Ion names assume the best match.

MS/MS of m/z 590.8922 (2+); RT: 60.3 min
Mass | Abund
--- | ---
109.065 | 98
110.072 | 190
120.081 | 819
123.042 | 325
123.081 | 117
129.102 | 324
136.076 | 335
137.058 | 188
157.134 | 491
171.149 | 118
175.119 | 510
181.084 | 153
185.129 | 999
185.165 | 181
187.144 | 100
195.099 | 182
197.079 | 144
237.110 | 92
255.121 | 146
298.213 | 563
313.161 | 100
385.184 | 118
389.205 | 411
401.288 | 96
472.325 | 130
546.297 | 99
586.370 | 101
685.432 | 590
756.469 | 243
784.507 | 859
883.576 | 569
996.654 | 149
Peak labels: 175.119 [y(1)] | 401.288 [y(3)] | 472.325 [y(4)] | 586.370 [y(5)] | 685.432 [y(6)] | 784.507 [y(7)] | 883.576 [y(8)] | 996.654 [y(9)] | 185.129 [b(2)] | 298.213 [b(3)] | 157.134 [a(2)]
ID: ALLVVVNALLR
Estimated confidence: 99%
Cleavages seen: 8 of 10 | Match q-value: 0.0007 | Source protein: Peroxisomal membrane protein 4 (PXMP4, Q9Y6I8) | Position in protein: 9-19 | Precursor neutral mass: 1179.770 Da | Stretches of unproven order: A1-L2

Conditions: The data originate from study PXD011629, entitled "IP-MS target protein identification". Experimental condition: material: SDS-PAGE gel band of immunoprecipitate; treatment: immunoprecipitation with monoclonal antibody; extract: antibody pull-down, in-gel digest. Proteins were cut into peptides with trypsin. How were the ions fragmented? By HCD.